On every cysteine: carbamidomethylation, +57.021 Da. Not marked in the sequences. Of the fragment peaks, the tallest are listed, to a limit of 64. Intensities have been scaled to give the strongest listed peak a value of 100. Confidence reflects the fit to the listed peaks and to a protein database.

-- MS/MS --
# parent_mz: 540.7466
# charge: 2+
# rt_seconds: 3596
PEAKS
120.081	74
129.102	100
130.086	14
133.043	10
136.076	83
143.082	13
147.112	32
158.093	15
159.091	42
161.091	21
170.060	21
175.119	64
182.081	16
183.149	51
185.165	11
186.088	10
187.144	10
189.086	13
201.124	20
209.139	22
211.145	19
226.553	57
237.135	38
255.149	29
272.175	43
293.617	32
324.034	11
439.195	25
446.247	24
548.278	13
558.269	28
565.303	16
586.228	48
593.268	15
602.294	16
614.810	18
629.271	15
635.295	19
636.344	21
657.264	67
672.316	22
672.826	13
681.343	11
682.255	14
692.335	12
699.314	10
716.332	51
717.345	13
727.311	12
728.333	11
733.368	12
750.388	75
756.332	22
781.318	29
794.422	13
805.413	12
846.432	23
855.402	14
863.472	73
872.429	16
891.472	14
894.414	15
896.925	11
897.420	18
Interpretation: WLVDECMK, probability 0.90
Molecular formula: C47H73N11O14S2
Mass error: +0.6 ppm
Explained intensity: 19%
Observed mass: 1079.479 Da
Order not fixed by the main ion series: D4-M7
Fragment annotation: 129.102 is y1-H2O, 130.086 is y1-NH3, 133.043 is immonium C(cam), 147.112 is y1, 159.091 is immonium W, 272.175 is a2, 439.195 is y7-NH3^2, 682.255 is y5, 781.318 is y6, 894.414 is y7
Likely interfering peptide: DKIDYIGVNYYTR/3 at m/z 540.61, with 175.119 is y1, 602.294 is y4, 716.332 is y5, 805.413 is b7, 872.429 is y7

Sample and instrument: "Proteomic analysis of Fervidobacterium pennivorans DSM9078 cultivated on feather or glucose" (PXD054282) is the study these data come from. The material is from Fervidobacterium pennivorans DSM 9078. Conditions of this sample: strain: DSM 9078; genome: CP003260. Cleaved with trypsin. The measurements were made on Orbitrap Exploris 480.